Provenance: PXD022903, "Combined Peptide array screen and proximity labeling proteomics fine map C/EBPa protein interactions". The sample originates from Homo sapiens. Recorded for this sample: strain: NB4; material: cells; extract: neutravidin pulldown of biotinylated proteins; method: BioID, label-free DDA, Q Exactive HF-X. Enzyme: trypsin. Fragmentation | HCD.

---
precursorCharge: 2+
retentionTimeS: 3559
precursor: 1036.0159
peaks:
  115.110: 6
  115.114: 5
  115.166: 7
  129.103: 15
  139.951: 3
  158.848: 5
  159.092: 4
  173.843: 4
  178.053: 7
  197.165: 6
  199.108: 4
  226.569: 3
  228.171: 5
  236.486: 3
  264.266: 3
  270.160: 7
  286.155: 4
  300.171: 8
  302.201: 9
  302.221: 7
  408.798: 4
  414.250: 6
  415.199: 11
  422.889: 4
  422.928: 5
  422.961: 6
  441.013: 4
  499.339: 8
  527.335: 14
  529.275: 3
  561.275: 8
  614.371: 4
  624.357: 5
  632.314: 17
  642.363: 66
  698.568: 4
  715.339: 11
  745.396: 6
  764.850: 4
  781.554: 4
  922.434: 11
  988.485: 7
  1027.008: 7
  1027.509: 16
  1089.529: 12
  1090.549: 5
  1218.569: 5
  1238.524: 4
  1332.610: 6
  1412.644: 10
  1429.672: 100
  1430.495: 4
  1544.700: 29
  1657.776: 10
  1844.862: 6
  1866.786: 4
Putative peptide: KVWLDPNETNEIANANSR
Conf.: 0.99
PTMs: none
Molecular formula: C88H139N27O31
Calculated monoisotopic mass: 2070.0130 Da
Error: +2.0 ppm
Share of listed intensity explained: 71%
Cleavages seen: 11 of 17
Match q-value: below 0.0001
From protein: Large ribosomal subunit protein eL19 (RPL19, P84098)
Protein positions: 21-38
Taxon: Homo sapiens
Neutral mass: 2070.017 Da
Ions assigned: 159.092 [imm. W], 228.171 [b2], 286.155 [int. VW], 300.171 [int. WL], 414.250 [b3], 415.199 [int. WLD], 499.339 [a4], 527.335 [b4], 561.275 [y5], 614.371 [a5], 624.357 [b5-H2O], 632.314 [y6], 642.363 [b5], 715.339 [y13^2], 745.396 [y7], 922.434 [y16^2], 988.485 [y9], 1027.008 [precursor-H2O^2], 1027.509 [precursor-NH3^2], 1089.529 [y10], 1218.569 [y11], 1332.610 [y12], 1412.644 [y13-NH3], 1429.672 [y13], 1544.700 [y14], 1657.776 [y15]